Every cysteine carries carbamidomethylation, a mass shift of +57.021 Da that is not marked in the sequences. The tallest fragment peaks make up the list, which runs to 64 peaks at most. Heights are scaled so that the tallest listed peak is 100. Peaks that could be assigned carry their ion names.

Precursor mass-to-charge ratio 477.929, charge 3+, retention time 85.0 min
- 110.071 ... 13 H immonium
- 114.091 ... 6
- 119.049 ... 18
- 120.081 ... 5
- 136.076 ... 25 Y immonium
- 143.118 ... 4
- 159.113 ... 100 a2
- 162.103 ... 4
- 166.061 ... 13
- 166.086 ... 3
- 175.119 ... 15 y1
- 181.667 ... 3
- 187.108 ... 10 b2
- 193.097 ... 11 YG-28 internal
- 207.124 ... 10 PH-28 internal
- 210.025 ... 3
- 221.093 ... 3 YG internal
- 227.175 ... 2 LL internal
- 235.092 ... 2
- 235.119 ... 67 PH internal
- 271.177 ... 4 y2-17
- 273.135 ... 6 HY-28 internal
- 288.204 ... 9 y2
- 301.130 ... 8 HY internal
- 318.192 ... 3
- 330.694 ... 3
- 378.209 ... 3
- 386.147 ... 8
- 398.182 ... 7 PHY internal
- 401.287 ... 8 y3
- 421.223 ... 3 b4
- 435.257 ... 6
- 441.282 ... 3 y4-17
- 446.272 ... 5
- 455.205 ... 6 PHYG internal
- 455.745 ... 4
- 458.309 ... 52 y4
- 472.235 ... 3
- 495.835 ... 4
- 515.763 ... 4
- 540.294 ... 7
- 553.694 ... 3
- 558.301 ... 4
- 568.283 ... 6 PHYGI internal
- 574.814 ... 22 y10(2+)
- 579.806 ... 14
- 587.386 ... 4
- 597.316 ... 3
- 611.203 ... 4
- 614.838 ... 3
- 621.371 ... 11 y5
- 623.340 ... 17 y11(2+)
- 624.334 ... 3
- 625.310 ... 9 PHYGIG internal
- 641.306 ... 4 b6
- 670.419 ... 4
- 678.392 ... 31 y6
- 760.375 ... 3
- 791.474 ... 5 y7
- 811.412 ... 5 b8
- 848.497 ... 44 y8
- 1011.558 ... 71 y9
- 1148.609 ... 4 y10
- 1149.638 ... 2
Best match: SVPHYGIGYGLLR
Match probability: 99%
Formula: C67H102N18O17
Monoisotopic mass: 1430.7670 Da
Explained intensity: 79%
Protein's organism: Mycobacterium tuberculosis

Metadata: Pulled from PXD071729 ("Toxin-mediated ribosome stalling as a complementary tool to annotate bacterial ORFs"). Source species: Mycobacterium tuberculosis H37Rv. Digest: trypsin. Acquisition was done on Orbitrap Eclipse.